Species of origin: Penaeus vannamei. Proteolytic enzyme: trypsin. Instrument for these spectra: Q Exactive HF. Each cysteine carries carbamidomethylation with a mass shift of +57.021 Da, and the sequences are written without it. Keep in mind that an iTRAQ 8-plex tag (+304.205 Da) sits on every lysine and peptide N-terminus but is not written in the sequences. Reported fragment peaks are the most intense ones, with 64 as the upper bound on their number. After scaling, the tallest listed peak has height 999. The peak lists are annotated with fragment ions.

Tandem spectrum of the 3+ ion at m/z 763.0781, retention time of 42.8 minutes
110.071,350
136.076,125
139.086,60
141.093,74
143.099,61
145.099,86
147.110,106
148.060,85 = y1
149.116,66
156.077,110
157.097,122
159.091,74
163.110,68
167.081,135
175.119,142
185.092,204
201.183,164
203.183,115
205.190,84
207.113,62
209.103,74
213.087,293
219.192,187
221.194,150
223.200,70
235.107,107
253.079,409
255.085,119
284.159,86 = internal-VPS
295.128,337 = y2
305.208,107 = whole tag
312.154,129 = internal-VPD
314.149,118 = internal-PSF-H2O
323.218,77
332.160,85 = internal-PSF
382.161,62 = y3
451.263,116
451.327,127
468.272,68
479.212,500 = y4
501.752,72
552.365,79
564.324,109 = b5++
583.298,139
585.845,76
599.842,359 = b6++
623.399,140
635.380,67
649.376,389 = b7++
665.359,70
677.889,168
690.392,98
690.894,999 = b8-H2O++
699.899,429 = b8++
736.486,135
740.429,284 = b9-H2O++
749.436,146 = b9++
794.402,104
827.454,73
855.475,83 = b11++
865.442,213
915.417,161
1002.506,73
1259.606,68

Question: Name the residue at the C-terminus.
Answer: E = glutamate.

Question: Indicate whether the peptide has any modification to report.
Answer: No, nothing to report.

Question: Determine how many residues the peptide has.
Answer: A total of 16 residues.

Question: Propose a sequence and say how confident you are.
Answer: KSSESAVTVPDVPSFE
Estimated probability: 99%
Also possible: none found

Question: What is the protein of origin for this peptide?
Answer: Hemocyanin subunit L2 (C7M84_018733, A0A423SGU8), residues 186 to 201 (other genes whose proteins hold it: 6).

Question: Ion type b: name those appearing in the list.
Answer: b5, b6, b7, b8, b9 and b11.

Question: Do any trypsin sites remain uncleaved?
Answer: After K1; 1 in total.

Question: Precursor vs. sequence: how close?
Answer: With a calculated m/z of 763.0808, the error comes to -3.5 ppm.